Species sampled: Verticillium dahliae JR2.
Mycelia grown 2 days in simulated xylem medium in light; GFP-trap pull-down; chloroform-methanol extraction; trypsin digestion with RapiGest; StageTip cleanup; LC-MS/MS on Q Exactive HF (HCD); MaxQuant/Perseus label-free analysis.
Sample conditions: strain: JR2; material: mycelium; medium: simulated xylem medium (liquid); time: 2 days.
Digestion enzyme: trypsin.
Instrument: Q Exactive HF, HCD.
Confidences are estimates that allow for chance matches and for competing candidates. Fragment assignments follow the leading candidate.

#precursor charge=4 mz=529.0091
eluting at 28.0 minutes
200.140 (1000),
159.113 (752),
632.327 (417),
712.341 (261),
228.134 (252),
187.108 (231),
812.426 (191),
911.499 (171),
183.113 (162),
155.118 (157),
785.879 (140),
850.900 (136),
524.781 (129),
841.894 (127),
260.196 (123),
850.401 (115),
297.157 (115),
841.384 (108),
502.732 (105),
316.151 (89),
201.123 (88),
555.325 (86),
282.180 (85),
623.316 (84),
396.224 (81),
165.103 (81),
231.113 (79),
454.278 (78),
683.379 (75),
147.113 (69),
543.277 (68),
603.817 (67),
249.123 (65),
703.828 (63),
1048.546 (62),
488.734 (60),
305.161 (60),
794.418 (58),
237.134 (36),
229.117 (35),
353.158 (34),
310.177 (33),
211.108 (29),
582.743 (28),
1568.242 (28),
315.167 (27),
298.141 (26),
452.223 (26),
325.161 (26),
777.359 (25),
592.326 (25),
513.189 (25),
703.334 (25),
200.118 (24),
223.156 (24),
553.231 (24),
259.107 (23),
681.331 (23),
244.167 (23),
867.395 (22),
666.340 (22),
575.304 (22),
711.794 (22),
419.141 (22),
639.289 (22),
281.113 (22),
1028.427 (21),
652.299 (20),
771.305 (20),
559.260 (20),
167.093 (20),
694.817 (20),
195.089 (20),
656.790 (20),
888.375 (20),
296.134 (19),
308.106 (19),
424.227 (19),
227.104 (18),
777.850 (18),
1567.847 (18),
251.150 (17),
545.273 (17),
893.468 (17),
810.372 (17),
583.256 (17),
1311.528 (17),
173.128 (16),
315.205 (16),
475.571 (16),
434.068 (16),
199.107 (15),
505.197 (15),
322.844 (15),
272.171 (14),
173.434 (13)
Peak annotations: 147.113 (y1+), 159.113 (internal SV-CO), 167.093 (internal GH-CO), 173.128 (internal IS-CO), 183.113 (internal IS-H2O), 187.108 (internal SV), 195.089 (internal GH), 200.140 (a2+), 201.123 (internal IS), 211.108 (b2-NH3+), 223.156 (internal HI-CO), 228.134 (b2+), 229.117 (internal VE), 237.134 (internal HV), 251.150 (internal HI), 260.196 (y2+), 296.134 (internal GTH), 297.157 (b3-H2O+), 298.141 (b3-NH3+), 308.106 (internal FC[Carbamidomethyl]), 315.167 (b3+), 316.151 (internal SVE), 353.158 (internal GGTH), 396.224 (b4-H2O+), 454.278 (y4+), 524.781 (y9++), 543.277 (b5+), 555.325 (y5+), 575.304 (y10++), 603.817 (y11++), 623.316 (y12-H2O++), 632.327 (y12++), 683.379 (y6+), 703.334 (y13-H2O++), 703.828 (y13-NH3++), 712.341 (y13++), 777.359 (y14-NH3++), 785.879 (y14++), 794.418 (y7-H2O+), 812.426 (y7+), 841.384 (y15-H2O++), 850.401 (y15++), 850.900 (y15++ iso1), 911.499 (y8+), 1048.546 (y9+)
Hits:
1. NISVEFC[Carbamidomethyl]GGTHVEQTGHIK (prob. 99%)
Formula: C90H141N27O30S
Calculated monoisotopic mass: 2112.0058 Da
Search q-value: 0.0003
Source protein: Alanine--tRNA ligase (ALA1, A0A2J8DPF8)
Residues whose order the peaks leave open: N1-I2, G16-H17